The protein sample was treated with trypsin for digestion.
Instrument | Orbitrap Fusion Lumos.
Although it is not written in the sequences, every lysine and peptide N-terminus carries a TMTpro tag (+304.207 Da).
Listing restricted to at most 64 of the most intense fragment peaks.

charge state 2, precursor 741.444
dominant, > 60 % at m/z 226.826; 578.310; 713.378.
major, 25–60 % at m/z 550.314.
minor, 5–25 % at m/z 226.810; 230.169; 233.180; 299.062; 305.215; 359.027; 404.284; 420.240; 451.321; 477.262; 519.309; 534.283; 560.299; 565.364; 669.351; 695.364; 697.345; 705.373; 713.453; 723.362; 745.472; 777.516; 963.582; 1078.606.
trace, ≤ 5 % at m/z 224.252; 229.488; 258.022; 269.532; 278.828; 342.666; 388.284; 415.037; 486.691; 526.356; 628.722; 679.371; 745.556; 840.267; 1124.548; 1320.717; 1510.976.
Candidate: VN(+0.98)ADIVNK
Match confidence: fair, 70%
Measured neutral mass: 1480.873 Da
Peak labels: 519.309 -> b2 | 963.582 -> y6 | 451.321 -> y1 | 1078.606 -> y7 | 305.215 -> cleaved tag | 404.284 -> b1 | 705.373 -> b4 | 565.364 -> y2 | 777.516 -> y4